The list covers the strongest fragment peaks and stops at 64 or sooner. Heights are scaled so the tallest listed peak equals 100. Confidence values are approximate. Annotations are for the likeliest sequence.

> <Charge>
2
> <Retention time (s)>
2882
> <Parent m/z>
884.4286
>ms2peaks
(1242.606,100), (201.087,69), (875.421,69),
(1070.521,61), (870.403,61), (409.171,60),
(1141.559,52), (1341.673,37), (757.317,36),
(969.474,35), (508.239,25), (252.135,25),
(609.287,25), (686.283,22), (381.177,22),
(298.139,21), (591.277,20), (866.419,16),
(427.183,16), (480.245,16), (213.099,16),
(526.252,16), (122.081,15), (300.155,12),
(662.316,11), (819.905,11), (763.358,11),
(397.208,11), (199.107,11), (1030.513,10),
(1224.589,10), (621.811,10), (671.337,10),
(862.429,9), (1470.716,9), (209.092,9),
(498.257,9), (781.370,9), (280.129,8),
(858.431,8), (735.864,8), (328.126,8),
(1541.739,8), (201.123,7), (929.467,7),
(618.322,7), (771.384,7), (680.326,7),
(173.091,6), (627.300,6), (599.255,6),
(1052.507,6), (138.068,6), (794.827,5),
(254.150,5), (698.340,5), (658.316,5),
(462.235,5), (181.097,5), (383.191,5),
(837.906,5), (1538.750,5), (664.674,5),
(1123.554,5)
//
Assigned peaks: 213.10: y(2), 328.13: y(3), 599.26: y(5), 686.28: y(6), 757.32: y(7), 870.40: y(8), 969.47: y(9), 1070.52: y(10), 1141.56: y(11), 1242.61: y(12), 621.81: y(12) 2+, 1341.67: y(13), 671.34: y(13) 2+, 1470.72: y(14), 735.86: y(14) 2+, 1541.74: y(15), 771.38: y(15) 2+, 819.91: y(16) 2+, 298.14: b(3), 427.18: b(4), 526.25: b(5), 627.30: b(6), 698.34: b(7), 1052.51: y(10)-H2O, 1123.55: y(11)-H2O, 1224.59: y(12)-H2O, 209.09: b(2)-H2O, 280.13: b(3)-H2O, 409.17: b(4)-H2O, 508.24: b(5)-H2O, 609.29: b(6)-H2O, 680.33: b(7)-H2O, 781.37: b(8)-H2O, 1538.75: b(15)-NH3, 837.91: b(16)-H2O 2+, 199.11: a(2), 498.26: a(5), 875.42: p-H2O 2+, 173.09: internal TA, 201.09: internal AE, 201.12: internal VT, 300.16: internal AEV, 397.21: internal PAEV
Candidates:
  EPAEVTATVLASRDDHG: secure, 99%
Elemental formula: C73H118N22O29
Matched intensity: 81%
Bond coverage: 14 of 16
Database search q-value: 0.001
Source protein: Intercellular adhesion molecule 3 (ICAM3, P32942)
Position in protein: 169-185
Order not shown by the fragments: R13-D14, H16-G17

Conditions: Sample organism: Homo sapiens. The sample: material: EBV-transformed B cell line, HLA-DQ peptidome. Protease: none. Spectra were acquired by HCD fragmentation; the instrument was Q Exactive.